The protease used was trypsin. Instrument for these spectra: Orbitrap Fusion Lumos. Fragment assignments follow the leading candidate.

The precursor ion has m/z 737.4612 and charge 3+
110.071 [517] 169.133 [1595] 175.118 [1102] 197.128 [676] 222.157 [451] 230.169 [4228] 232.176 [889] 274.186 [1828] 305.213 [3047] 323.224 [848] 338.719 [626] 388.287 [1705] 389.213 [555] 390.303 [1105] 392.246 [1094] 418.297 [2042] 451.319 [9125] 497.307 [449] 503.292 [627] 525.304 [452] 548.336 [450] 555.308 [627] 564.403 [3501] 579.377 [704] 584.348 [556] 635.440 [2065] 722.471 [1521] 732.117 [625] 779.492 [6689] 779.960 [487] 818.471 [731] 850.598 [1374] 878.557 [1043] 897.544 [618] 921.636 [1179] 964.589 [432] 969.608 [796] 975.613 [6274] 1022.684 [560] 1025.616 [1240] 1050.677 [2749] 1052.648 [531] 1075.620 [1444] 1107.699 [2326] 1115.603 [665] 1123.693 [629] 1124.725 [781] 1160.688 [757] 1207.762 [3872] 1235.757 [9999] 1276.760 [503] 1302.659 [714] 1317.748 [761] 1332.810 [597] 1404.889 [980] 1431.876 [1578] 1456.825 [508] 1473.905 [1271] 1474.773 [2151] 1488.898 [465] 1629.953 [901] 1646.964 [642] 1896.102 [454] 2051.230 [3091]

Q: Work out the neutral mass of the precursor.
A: 2209.362 Da, calculated as (m/z − 1.00728) × 3.

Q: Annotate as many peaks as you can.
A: 451.319 [y1 +K(+304.21)], 564.403 [y2 +L], 635.440 [y3 +A], 722.471 [y4 +S], 779.492 [y5 +G], 878.557 [y6 +V], 975.613 [y7 +P], 1160.688 [y9 +GQ], 418.297 [b1 +(+304.21)-L], 850.598 [b2 +K(+304.21)], 921.636 [b3 +A], 1050.677 [b4 +E], 1107.699 [b5 +G], 1235.757 [b6 +Q], 1332.810 [b7 +P], 1431.876 [b8 +V], 1488.898 [b9 +G], 1646.964 [b11 +SA], 779.960 [b10-NH3++], 1629.953 [b11-NH3], 390.303 [a1], 1022.684 [a4], 1207.762 [a6], 169.133 [int PV-CO], 197.128 [int PV], 525.304 [int PVGSAL], 305.213 [tag ion]

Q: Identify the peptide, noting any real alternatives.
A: (+304.21)-LK(+304.21)AEGQPVGSALK(+304.21)
Confidence: 99%

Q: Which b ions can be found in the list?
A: b1, b2, b3, b4, b5, b6, b7, b8, b9 and b11.

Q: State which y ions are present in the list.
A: y1, y2, y3, y4, y5, y6, y7 and y9.

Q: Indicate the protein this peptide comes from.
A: Leucine-rich PPR motif-containing protein, mitochondrial (Lrpprc, Q6PB66), residues 670 to 682.